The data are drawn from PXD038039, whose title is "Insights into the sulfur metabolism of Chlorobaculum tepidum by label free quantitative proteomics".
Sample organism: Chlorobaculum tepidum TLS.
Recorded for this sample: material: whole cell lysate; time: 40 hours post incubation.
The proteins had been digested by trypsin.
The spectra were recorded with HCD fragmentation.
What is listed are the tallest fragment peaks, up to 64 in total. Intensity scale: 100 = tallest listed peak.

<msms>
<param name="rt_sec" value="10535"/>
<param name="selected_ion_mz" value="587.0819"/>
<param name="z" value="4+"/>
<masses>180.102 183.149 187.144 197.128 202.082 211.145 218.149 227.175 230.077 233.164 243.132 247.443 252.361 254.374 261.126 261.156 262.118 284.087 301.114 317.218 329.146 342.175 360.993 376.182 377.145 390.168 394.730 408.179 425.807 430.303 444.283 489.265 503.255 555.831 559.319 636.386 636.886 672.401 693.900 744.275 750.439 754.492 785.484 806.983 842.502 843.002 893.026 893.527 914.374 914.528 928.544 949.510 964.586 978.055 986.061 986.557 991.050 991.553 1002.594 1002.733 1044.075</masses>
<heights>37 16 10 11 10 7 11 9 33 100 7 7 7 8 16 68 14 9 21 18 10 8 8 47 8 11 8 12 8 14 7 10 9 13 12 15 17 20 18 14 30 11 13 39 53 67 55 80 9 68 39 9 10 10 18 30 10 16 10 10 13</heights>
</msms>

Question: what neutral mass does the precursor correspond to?
First m/z − 1.00728, then × 4: 2344.298 Da.

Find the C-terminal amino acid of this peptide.
K (lysine).

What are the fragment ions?
mz,ion
233.164,a2
893.527,y16++ M+1
261.156,b2
843.002,y15++ M+1
893.026,y16++
842.502,y15++
928.544,y17++
806.983,y14++
986.557,y18++ M+1
750.439,y13++
301.114,NDA internal
317.218,y3
693.900,y12++
986.061,y18++
636.886,y11++ M+1
636.386,y11++
430.303,y4
949.510,b17-H2O++
377.145,FND internal
444.283,y8++

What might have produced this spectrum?
1) LFNDATALLDRIDSEKLLGIK, probability 99%

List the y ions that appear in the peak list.
y3, y4, y8, y11, y12, y13, y14, y15, y16, y17 and y18.

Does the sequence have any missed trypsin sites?
Count: 2. Location: after R11 and K16.

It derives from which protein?
Methionine synthase (metH, Q8KBD1), residues 977 to 997.

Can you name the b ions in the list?
b2.